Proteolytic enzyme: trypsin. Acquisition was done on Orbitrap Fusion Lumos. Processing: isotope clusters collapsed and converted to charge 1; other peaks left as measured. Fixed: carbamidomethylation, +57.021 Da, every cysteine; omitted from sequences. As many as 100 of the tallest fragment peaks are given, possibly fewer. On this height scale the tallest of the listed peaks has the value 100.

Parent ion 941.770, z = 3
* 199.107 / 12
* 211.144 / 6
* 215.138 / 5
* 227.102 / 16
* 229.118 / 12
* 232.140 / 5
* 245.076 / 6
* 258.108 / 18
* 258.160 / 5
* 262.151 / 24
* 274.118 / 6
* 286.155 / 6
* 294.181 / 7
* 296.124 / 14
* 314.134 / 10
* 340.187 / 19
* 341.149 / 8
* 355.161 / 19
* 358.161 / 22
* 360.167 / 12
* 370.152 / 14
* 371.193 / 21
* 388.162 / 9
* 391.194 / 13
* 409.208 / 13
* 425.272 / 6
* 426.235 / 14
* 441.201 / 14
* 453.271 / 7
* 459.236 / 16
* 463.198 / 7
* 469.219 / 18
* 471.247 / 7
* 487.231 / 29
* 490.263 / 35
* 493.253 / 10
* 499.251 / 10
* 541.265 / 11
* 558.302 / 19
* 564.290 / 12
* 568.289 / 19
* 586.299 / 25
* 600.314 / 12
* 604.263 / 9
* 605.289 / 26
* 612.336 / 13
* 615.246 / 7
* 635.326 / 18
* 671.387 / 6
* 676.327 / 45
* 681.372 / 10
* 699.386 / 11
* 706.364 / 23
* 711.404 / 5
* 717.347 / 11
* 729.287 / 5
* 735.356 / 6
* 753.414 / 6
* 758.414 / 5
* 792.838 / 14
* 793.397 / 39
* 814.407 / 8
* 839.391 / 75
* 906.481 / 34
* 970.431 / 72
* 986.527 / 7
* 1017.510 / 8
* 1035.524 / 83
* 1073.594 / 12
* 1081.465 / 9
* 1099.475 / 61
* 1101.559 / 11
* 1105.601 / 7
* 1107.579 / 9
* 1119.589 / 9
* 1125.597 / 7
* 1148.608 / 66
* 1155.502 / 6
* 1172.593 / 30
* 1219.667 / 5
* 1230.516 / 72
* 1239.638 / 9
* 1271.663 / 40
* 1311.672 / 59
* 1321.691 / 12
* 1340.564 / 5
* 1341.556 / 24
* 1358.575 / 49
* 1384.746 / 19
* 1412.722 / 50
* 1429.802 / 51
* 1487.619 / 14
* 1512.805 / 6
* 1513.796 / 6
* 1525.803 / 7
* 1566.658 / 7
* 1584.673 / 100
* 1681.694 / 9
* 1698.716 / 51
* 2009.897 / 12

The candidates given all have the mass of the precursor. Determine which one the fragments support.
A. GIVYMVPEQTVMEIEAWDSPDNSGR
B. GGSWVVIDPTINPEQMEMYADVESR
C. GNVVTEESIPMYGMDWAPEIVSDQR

B, GGSWVVIDPTINPEQMEMYADVESR.

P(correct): 99%
Labelled peaks: y2 +SR (262.151), y3 +E (391.194), y4 +V (490.263), y5 +D (605.289), y6 +A (676.327), y7 +Y (839.391), y8 +M (970.431), y9 +E (1099.475), y10 +M (1230.516), y11 +Q (1358.575), y12 +E (1487.619), y13 +P (1584.673), y13++ (792.838), y14 +N (1698.716), y17 +PTI (2009.897), b4 (388.162), b5 +V (487.231), b6 +V (586.299), b7 +I (699.386), b8 +D (814.407), b11 +PTI (1125.597), b12 +N (1239.638), y9-H2O (1081.465), y11-H2O (1340.564), y11-NH3 (1341.556), y13-H2O (1566.658), y14-NH3 (1681.694), b4-H2O (370.152), b5-H2O (469.219), b6-H2O (568.289), b7-H2O (681.372), b11-H2O (1107.579), a4 (360.167), a5 (459.236), a6 (558.302), a7 (671.387), internal PT (199.107), internal TI (215.138), internal PE (227.102), internal ID (229.118), internal EQ (258.108), internal WV-CO (258.160), internal SW (274.118), internal WV (286.155), internal DPT-H2O (296.124), internal DPT (314.134), internal NPE (341.149), internal PEQ (355.161), internal PTIN (426.235), internal PEQME (615.246)